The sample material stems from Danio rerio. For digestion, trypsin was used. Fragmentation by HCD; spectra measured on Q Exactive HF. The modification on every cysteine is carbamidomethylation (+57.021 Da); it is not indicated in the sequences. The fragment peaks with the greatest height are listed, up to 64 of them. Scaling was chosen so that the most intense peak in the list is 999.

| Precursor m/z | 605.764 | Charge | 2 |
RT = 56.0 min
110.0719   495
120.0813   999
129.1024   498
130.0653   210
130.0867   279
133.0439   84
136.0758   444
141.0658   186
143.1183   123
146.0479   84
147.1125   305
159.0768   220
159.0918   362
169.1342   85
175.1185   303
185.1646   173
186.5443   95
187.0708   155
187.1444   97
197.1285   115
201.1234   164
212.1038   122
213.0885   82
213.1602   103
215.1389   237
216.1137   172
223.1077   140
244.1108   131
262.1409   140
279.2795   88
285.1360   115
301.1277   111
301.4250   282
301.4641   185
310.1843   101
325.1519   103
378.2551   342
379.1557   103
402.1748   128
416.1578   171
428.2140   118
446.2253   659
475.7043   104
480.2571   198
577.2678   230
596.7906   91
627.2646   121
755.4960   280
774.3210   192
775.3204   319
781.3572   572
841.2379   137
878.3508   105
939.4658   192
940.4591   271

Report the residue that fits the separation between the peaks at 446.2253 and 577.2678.
The spacing comes out at 131.0425. That corresponds to methionine (M), residue mass 131.0405.

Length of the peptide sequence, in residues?
Peptide length = 11 residues.

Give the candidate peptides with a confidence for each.
GEGWGFMPSDK
Confidence: 99%
Runners-up: none

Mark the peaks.
120.0813 imm. F | 446.2253 y4 | 781.3572 y7 | 129.1024 y1-H2O | 159.0918 imm. W | 147.1125 y1 | 130.0867 y1-NH3 | 577.2678 y5 | 159.0768 a2 | 187.0708 b2 | 262.1409 y2 | 428.2140 y4-H2O | 301.1277 internal GWG | 475.7043 y8-NH3^2

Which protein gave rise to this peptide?
Alpha-amylase (amy2a, Q6P5J0), residues 296 to 306; it is shared, with other genes numbering 2.

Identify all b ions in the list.
b2.

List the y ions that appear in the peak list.
y1, y2, y4, y5 and y7.

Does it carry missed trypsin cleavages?
Zero.